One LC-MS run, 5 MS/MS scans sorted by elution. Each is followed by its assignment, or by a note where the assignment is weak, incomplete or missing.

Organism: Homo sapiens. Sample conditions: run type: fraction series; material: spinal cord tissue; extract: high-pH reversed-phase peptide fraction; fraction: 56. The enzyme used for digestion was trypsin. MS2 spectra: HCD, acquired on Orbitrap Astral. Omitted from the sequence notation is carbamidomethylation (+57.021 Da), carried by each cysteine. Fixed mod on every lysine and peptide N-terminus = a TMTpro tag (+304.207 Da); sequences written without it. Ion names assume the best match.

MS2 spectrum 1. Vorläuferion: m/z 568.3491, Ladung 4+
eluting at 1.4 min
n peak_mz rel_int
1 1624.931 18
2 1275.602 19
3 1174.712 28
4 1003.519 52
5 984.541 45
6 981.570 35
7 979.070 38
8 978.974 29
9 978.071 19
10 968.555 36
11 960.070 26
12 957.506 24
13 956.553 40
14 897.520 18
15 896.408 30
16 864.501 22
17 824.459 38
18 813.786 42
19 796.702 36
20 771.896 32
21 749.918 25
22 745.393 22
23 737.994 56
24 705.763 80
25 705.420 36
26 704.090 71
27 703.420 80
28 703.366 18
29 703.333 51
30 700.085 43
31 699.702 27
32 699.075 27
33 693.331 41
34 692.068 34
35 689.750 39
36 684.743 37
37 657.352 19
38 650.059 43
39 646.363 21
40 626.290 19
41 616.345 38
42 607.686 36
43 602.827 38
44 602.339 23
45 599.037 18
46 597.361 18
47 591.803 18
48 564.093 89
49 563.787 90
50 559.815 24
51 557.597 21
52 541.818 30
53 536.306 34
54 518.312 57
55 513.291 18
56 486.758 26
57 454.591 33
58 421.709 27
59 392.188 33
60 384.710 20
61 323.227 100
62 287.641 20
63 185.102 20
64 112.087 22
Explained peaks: none made
Suggested sequence: unassigned
Measured neutral mass: 2269.367 Da

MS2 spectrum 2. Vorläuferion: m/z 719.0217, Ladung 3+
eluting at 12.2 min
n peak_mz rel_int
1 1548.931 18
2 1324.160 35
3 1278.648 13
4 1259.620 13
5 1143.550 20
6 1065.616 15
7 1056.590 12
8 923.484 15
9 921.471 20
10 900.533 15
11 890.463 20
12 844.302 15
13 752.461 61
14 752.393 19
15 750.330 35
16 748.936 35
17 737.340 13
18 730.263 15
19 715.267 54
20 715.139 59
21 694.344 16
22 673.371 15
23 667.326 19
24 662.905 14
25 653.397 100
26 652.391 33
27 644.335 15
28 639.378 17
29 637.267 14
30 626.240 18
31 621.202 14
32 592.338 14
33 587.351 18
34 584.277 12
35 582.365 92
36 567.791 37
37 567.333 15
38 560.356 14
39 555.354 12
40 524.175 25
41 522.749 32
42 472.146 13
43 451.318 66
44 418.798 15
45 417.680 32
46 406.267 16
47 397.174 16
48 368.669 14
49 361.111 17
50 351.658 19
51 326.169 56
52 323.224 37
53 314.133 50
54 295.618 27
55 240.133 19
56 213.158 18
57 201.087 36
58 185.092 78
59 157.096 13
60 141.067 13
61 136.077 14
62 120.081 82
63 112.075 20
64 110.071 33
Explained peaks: none made
Suggested sequence: unidentified
Measured neutral mass: 2154.043 Da

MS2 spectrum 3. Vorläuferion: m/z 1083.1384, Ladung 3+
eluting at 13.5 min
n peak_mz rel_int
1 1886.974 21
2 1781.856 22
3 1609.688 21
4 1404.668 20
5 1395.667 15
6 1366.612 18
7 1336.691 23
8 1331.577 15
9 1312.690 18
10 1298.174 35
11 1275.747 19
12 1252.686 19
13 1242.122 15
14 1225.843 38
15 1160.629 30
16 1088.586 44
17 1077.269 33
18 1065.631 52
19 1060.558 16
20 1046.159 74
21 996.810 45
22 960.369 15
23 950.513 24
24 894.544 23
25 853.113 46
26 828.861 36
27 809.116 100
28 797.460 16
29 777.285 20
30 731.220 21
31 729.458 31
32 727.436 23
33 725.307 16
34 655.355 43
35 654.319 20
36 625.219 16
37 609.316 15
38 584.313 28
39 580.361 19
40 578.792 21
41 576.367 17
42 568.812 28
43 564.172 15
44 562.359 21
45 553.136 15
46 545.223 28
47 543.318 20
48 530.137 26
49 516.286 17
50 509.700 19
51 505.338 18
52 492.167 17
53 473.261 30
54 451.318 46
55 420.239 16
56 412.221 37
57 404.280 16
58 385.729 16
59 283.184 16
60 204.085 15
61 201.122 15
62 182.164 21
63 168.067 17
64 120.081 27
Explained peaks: none made
Suggested sequence: unassigned
Measured neutral mass: 3246.393 Da

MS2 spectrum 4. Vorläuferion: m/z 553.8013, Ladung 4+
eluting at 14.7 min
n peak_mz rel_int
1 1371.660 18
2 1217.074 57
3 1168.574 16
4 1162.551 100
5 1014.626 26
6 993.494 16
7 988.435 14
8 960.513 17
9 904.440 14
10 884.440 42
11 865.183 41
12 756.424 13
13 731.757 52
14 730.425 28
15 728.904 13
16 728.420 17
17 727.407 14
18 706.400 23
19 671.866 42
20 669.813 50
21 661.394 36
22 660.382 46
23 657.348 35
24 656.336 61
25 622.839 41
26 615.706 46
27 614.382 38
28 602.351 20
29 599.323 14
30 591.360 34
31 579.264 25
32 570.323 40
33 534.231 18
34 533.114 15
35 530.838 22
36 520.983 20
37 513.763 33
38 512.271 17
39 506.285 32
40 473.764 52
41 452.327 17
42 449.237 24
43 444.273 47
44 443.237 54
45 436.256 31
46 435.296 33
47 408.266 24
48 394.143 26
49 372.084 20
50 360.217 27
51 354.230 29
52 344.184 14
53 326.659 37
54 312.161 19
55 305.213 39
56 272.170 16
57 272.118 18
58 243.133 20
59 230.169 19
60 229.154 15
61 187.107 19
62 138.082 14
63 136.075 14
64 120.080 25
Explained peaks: none made
Suggested sequence: unassigned
Measured neutral mass: 2211.176 Da

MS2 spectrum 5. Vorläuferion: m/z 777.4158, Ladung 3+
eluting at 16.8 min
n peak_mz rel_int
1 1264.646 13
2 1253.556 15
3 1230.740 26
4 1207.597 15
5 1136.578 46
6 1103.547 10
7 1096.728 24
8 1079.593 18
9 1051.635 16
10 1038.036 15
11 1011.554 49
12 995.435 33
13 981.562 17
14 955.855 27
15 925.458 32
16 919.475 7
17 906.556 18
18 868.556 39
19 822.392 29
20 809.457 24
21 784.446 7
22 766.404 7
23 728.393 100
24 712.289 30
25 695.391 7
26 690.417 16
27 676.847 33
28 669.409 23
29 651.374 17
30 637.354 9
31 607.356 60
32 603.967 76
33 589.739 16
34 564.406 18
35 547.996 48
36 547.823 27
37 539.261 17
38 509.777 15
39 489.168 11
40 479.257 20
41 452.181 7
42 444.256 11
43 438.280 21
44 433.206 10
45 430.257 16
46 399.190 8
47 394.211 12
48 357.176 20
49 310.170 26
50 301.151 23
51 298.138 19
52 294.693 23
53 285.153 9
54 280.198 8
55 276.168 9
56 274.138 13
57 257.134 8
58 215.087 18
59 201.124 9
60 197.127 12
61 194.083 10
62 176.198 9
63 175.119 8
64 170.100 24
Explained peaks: none made
Suggested sequence: unidentified
Measured neutral mass: 2329.226 Da